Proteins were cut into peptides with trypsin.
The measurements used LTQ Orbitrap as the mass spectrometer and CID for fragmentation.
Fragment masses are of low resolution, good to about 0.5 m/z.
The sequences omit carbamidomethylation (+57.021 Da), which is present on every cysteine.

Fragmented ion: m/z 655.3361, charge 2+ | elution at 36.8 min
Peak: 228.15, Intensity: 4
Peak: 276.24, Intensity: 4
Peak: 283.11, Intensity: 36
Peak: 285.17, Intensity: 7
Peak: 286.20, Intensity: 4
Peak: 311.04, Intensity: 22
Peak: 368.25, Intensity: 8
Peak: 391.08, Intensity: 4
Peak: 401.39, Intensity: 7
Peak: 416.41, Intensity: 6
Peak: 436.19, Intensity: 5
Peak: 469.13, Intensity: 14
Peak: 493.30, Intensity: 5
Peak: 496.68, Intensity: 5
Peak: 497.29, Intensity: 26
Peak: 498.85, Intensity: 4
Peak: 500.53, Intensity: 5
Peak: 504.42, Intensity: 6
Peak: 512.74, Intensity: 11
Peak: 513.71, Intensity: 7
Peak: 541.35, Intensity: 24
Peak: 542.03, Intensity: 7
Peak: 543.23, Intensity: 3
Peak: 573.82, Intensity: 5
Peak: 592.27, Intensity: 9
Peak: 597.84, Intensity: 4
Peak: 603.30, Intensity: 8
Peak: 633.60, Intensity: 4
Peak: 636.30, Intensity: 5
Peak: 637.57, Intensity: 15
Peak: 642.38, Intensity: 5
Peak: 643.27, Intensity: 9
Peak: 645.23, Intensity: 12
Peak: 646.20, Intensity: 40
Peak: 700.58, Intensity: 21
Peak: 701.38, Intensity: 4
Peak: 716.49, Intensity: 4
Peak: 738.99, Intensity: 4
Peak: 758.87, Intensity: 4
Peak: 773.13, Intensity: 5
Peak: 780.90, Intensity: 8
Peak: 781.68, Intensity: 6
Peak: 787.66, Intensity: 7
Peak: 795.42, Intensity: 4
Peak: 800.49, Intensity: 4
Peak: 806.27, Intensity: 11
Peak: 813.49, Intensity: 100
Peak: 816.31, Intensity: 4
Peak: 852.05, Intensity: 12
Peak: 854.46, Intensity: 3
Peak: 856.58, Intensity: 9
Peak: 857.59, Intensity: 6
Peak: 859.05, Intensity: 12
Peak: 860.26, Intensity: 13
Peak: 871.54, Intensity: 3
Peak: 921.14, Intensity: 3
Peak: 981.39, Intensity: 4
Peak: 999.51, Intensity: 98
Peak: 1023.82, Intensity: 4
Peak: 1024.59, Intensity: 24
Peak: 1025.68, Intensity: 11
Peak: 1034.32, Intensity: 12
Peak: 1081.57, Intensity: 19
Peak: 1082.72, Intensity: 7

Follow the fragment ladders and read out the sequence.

The precursor sits at m/z 655.3361 with charge 2+, so the neutral mass is 1308.658 Da.

y ions read from the C-terminal end; the starting point is water plus a proton (19.018):
y2 276.24: +257.22 = maybe A + W, or C(+57.02) + P, or E + K/Q, or R + T; order not shown
y3 391.08: +114.84 = D
y4 504.42: +113.34 = L/I
y5 603.30: +98.88 = V
y6 716.49: +113.19 = L/I
y7 813.49: +97.00 = P
y? 999.51: +186.02 = maybe W, or A + D, or E + G, or S + V; order not shown
The gap from the last y ion to the whole peptide (MH+) is 310.15, which corresponds to maybe F + Y, or M(+15.99) + Y; order not shown

Reading from the N-terminal end, the b series starts at a proton (1.007):
b2 311.04: +310.03 = maybe F + Y, or M(+15.99) + Y; order not shown
b3 368.25: +57.21 = G
b4 497.29: +129.04 = E
b? 806.27: +308.98 = a gap that this step does not resolve
b? 1034.32: +228.05 = maybe D + L/I, or E + V, or M + P, or N + N; order not shown
Between the last b ion and the whole peptide (MH+ - H2O): 257.33 = maybe A + W, or C(+57.02) + P, or E + K/Q, or R + T; order not shown

The steps fix (310.03 Da)GEPLVLD(257.22 Da), where a mass stands for residues that they leave open. I and L are not distinguished.

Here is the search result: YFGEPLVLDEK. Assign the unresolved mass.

310.03 Da is YF, whose residues add up to 310.132.
257.22 Da is EK, whose residues add up to 257.138.
Total: 1308.660 Da calculated, 1308.658 Da from the precursor.

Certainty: 99%
Fragment matches: y2+ = 276.24, a2+ = 283.11, b2+ = 311.04, b3+ = 368.25, y3+ = 391.08, a4+ = 469.13, b4+ = 497.29, y4+ = 504.42, y5+ = 603.30, precursor-H2O++ = 646.20, y6+ = 716.49, y7-H2O+ = 795.42, b7+ = 806.27, y7+ = 813.49, y9+ = 999.51, b9+ = 1034.32